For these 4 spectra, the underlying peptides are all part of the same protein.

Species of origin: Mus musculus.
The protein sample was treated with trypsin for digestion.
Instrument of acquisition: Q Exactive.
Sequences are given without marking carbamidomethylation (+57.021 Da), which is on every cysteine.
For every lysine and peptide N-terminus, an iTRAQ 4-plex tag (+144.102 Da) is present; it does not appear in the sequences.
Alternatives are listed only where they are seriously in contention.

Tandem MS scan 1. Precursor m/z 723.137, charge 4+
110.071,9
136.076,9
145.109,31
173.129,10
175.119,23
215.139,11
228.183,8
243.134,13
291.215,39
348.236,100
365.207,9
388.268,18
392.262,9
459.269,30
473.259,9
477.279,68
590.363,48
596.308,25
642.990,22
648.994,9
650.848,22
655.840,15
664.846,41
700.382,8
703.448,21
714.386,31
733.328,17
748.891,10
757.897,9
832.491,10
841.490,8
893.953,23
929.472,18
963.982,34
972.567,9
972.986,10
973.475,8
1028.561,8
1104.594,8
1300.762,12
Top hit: WGTEDKVSHVSTGGGASLELLEGK
Confidence: 0.99
Lower-ranked matches: n/a
Interpreted peaks:
110.071,9 (H immonium)
136.076,9 (n/a)
145.109,31 (cleaved tag)
173.129,10 (n/a)
175.119,23 (n/a)
215.139,11 (internal LE-28)
228.183,8 (n/a)
243.134,13 (internal LE)
291.215,39 (y1)
348.236,100 (y2)
365.207,9 (n/a)
388.268,18 (n/a)
392.262,9 (n/a)
459.269,30 (y3-18)
473.259,9 (n/a)
477.279,68 (y3)
590.363,48 (y4)
596.308,25 (n/a)
642.990,22 (n/a)
648.994,9 (b17^3)
650.848,22 (n/a)
655.840,15 (b9-18^2)
664.846,41 (b9^2)
700.382,8 (n/a)
703.448,21 (y5)
714.386,31 (b10^2)
733.328,17 (b5)
748.891,10 (b11-18^2)
757.897,9 (b11^2)
832.491,10 (y6)
841.490,8 (n/a)
893.953,23 (b15^2)
929.472,18 (b16^2)
963.982,34 (b17-18^2)
972.567,9 (n/a)
972.986,10 (b17^2)
973.475,8 (n/a)
1028.561,8 (n/a)
1104.594,8 (b7)
1300.762,12 (n/a)

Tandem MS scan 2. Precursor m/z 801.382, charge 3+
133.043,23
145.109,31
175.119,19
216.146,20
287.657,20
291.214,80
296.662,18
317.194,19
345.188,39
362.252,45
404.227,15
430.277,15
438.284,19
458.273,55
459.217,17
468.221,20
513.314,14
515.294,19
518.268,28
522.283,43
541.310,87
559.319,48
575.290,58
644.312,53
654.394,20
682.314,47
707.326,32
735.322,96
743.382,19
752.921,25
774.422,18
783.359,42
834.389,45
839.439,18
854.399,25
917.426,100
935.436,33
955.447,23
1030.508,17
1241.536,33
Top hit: ATSNGCVTIIGGGDTATCCAK
Confidence: 0.99
Lower-ranked matches: n/a
Interpreted peaks:
133.043,23 (C(cam) immonium)
145.109,31 (cleaved tag)
175.119,19 (n/a)
216.146,20 (b1)
287.657,20 (n/a)
291.214,80 (y1)
296.662,18 (n/a)
317.194,19 (b2)
345.188,39 (n/a)
362.252,45 (y2)
404.227,15 (b3)
430.277,15 (n/a)
438.284,19 (n/a)
458.273,55 (n/a)
459.217,17 (n/a)
468.221,20 (n/a)
513.314,14 (n/a)
515.294,19 (n/a)
518.268,28 (b4)
522.283,43 (y3)
541.310,87 (n/a)
559.319,48 (n/a)
575.290,58 (b5)
644.312,53 (n/a)
654.394,20 (n/a)
682.314,47 (y4)
707.326,32 (a6)
735.322,96 (b6)
743.382,19 (n/a)
752.921,25 (n/a)
774.422,18 (n/a)
783.359,42 (y5)
834.389,45 (b7)
839.439,18 (n/a)
854.399,25 (y6)
917.426,100 (b8-18)
935.436,33 (b8)
955.447,23 (y7)
1030.508,17 (b9-18)
1241.536,33 (y11)

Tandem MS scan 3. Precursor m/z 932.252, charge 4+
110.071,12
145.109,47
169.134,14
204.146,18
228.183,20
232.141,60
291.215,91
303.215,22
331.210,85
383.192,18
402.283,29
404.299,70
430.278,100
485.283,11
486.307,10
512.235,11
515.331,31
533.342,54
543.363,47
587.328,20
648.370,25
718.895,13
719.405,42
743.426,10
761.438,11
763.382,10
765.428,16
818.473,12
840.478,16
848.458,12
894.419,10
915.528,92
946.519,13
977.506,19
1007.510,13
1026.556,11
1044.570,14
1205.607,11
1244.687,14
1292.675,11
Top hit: SVVLMSHLGRPDGIPMPDKYSLEPVADELK
Confidence: 0.99
Lower-ranked matches: n/a
Interpreted peaks:
110.071,12 (H immonium)
145.109,47 (cleaved tag)
169.134,14 (n/a)
204.146,18 (a1)
228.183,20 (n/a)
232.141,60 (b1)
291.215,91 (y1)
303.215,22 (a2)
331.210,85 (b2)
383.192,18 (internal PDGI)
402.283,29 (a3)
404.299,70 (y2)
430.278,100 (b3)
485.283,11 (internal PDK)
486.307,10 (n/a)
512.235,11 (internal PVADE)
515.331,31 (y3-18)
533.342,54 (y3)
543.363,47 (b4)
587.328,20 (n/a)
648.370,25 (y4)
718.895,13 (b12^2)
719.405,42 (y5)
743.426,10 (b6-18)
761.438,11 (b6)
763.382,10 (n/a)
765.428,16 (n/a)
818.473,12 (y6)
840.478,16 (y12^2)
848.458,12 (n/a)
894.419,10 (n/a)
915.528,92 (y7)
946.519,13 (y14^2)
977.506,19 (n/a)
1007.510,13 (n/a)
1026.556,11 (y8-18)
1044.570,14 (y8)
1205.607,11 (n/a)
1244.687,14 (y10)
1292.675,11 (n/a)

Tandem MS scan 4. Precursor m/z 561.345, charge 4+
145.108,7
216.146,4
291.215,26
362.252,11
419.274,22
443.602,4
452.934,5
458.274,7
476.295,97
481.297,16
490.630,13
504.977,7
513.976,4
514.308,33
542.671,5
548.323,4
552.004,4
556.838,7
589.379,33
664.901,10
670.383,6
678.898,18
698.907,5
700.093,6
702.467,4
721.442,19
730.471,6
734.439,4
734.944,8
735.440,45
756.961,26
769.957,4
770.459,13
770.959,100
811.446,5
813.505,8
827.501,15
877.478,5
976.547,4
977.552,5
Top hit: ALEKPERPFLAILGGAK
Confidence: 0.99
Lower-ranked matches: n/a
Interpreted peaks:
145.108,7 (cleaved tag)
216.146,4 (b1)
291.215,26 (y1)
362.252,11 (y2)
419.274,22 (y3)
443.602,4 (n/a)
452.934,5 (b9^3)
458.274,7 (b3)
476.295,97 (y4)
481.297,16 (n/a)
490.630,13 (b10^3)
504.977,7 (y13^3)
513.976,4 (n/a)
514.308,33 (b11^3)
542.671,5 (n/a)
548.323,4 (b7-17^2)
552.004,4 (b12^3)
556.838,7 (b7^2)
589.379,33 (y5)
664.901,10 (n/a)
670.383,6 (b9-17^2)
678.898,18 (b9^2)
698.907,5 (n/a)
700.093,6 (n/a)
702.467,4 (y6)
721.442,19 (n/a)
730.471,6 (b4)
734.439,4 (n/a)
734.944,8 (n/a)
735.440,45 (b10^2)
756.961,26 (y13^2)
769.957,4 (n/a)
770.459,13 (n/a)
770.959,100 (b11^2)
811.446,5 (n/a)
813.505,8 (n/a)
827.501,15 (b12^2)
877.478,5 (n/a)
976.547,4 (n/a)
977.552,5 (n/a)

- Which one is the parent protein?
  Phosphoglycerate kinase 2 (Pgk2, P09041).

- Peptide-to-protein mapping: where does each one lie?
  SVVLMSHLGRPDGIPMPDKYSLEPVADELK (57-86), ALEKPERPFLAILGGAK (200-216), ATSNGCVTIIGGGDTATCCAK (362-382), WGTEDKVSHVSTGGGASLELLEGK (383-406).

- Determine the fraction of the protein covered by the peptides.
  92 of its 417 residues (22%).